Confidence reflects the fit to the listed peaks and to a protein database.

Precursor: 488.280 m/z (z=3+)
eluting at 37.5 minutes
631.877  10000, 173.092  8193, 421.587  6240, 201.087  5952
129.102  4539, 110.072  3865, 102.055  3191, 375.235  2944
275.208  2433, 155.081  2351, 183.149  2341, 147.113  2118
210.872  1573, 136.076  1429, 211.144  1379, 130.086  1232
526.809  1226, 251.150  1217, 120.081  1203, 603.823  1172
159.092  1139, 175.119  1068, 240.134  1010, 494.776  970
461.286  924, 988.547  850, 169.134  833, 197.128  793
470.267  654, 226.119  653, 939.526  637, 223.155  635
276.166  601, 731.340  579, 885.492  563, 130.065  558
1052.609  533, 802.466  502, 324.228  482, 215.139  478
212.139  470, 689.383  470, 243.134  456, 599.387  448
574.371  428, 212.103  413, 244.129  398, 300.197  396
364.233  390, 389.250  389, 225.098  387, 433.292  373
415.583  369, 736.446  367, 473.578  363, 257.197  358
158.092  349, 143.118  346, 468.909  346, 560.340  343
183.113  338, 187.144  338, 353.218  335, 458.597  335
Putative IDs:
1. AEPILHIEGLDKK 0.99
Modifications: none
Molecular formula: C66H111N17O20
Cleavages seen: 8 of 12
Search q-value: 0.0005
Source protein: Uncharacterized ABC transporter ATP-binding protein YdbJ (ydbJ, P96605)
Position in protein: 2-14
Precursor neutral mass: 1461.818 Da
Residues the ladder does not order: A1-E2, P3-I4, G9-D11
Peaks accounted for:
147.113	y1 +K
275.208	y2 +K
560.340	y5 +GLD
689.383	y6 +E
802.466	y7 +I
939.526	y8 +H
470.267	y8²⁺
1052.609	y9 +L
526.809	y9²⁺
631.877	y11²⁺ +PI
421.587	y11³⁺
201.087	b2 +AE
129.102	y1-H2O
130.086	y1-NH3
257.197	y2-H2O
173.092	a2
183.149	internal PI-CO
211.144	internal PI
215.139	internal IE-CO
223.155	internal LH-CO
243.134	internal IE
244.129	internal DK
251.150	internal LH
324.228	internal PIL
364.233	internal ILH
461.286	internal PILH
574.371	internal PILHI
102.055	immonium E
110.072	immonium H

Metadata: Source species: Bacillus subtilis subsp. subtilis str. 168. Proteolytic enzyme: trypsin. MS instrument: Q Exactive HF.